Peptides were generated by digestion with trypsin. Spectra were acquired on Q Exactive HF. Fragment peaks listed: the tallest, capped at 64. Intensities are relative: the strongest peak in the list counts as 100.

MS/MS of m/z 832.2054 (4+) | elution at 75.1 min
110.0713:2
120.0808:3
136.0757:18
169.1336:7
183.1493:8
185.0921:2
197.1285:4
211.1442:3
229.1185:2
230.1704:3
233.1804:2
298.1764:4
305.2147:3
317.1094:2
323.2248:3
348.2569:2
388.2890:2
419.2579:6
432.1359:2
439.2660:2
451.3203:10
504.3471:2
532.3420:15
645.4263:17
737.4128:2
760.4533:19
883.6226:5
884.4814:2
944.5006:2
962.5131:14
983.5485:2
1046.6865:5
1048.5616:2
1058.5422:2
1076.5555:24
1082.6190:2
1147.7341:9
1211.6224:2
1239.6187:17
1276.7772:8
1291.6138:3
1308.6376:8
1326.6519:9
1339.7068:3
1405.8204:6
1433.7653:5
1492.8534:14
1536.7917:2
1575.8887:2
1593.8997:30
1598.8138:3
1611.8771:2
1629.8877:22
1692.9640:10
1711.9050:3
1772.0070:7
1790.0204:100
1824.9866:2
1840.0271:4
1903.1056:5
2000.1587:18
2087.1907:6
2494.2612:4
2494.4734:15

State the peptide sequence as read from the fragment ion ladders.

Neutral mass 3324.792 Da (precursor m/z 832.2054, 4+).

y series, reading in from the C-terminus, initial value water plus a proton (19.018):
y1 451.3203: +432.3025 = K(+304.21)
y2 883.6226: +432.3023 = K(+304.21)
y3 1046.6865: +163.0639 = Y
y4 1147.7341: +101.0476 = T
y5 1276.7772: +129.0431 = E
y6 1405.8204: +129.0432 = E
y7 1492.8534: +87.0330 = S
y8 1593.8997: +101.0463 = T
y9 1692.9640: +99.0643 = V
y10 1790.0204: +97.0564 = P
y11 1903.1056: +113.0852 = L/I
y12 2000.1587: +97.0531 = P
y13 2087.1907: +87.0320 = S
What remains between the final y ion and the whole peptide (MH+)? 1238.61 = a gap (residues unknown)

The b ions, taken from the N-terminus, build up from a proton (1.007):
b1 419.2579: +418.2506 = N with the terminal +304.21
b2 532.3420: +113.0841 = L/I
b3 645.4263: +113.0843 = L/I
b4 760.4533: +115.0270 = D
b6 962.5131: +202.0598 = a gap (could be A + M, or D + S, in either order)
b7 1076.5555: +114.0424 = N
b8 1239.6187: +163.0632 = Y
b9 1326.6519: +87.0332 = S
b11 1536.7917: +210.1398 = a gap (could be L/I + P, in either order)

These singly charged ions give only part of the sequence: (tmtpro)-NLLD[gap 202.0598]NYSPLPVTSEETYK(tmtpro)K(tmtpro). Each L may be isoleucine.

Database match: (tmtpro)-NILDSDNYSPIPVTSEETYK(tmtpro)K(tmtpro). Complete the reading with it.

202.0598: SD, 202.059 by calculation
Total: 3324.791 Da calculated, 3324.792 Da from the precursor.

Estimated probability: 99%
Marked peaks: 136.08 [imm Y] | 169.13 [int. PV-CO] | 183.15 [int. PI-CO] | 185.09 [int. SP] | 197.13 [int. PV] | 211.14 [int. PI] | 229.12 [int. LD] | 298.18 [int. SPI] | 305.21 [cleaved tag] | 317.11 [int. SDN] | 419.26 [b1+] | 432.14 [int. DSDN] | 451.32 [y1+] | 504.35 [a2+] | 532.34 [b2+] | 645.43 [b3+] | 760.45 [b4+] | 883.62 [y2+] | 944.50 [b6-H2O+] | 962.51 [b6+] | 1046.69 [y3+] | 1048.56 [a7+] | 1058.54 [b7-H2O+] | 1076.56 [b7+] | 1147.73 [y4+] | 1211.62 [a8+] | 1239.62 [b8+] | 1276.78 [y5+] | 1308.64 [b9-H2O+] | 1326.65 [b9+] | 1405.82 [y6+] | 1492.85 [y7+] | 1536.79 [b11+] | 1575.89 [y8-H2O+] | 1593.90 [y8+] | 1692.96 [y9+] | 1772.01 [y10-H2O+] | 1790.02 [y10+] | 1903.11 [y11+] | 2000.16 [y12+] | 2087.19 [y13+]